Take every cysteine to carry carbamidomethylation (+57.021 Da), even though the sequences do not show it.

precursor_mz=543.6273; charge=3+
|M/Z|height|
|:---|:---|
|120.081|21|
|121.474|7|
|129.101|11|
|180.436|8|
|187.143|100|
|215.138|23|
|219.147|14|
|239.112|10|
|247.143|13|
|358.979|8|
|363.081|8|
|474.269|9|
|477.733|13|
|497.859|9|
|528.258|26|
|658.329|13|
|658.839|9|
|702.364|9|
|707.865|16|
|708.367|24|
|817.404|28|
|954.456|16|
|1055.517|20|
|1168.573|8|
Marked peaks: 474.269 y4 | 702.364 y6 +LD | 817.404 y7 +D | 954.456 y8 +H | 477.733 y8 2+ | 1055.517 y9 +T | 528.258 y9 2+ | 1168.573 y10 +I | 658.329 y11 2+ +F | 707.865 y12 2+ +V | 215.138 b2 +TI | 187.143 a2 | 219.147 internal-VF-CO | 239.112 internal-TH | 247.143 internal-VF | 120.081 Imm-F | 708.367 y12 2+ 13C
Potential peptides:
#1 TIVFITHDLDEAVR, probability 50%
#2 TLVFITHDLDEAVR, probability 50%
These differ only by I and L, which have the same mass.
Observed mass: 1627.860 Da

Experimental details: The digestion used trypsin. Instrument = Orbitrap Exploris 480; fragmentation = HCD.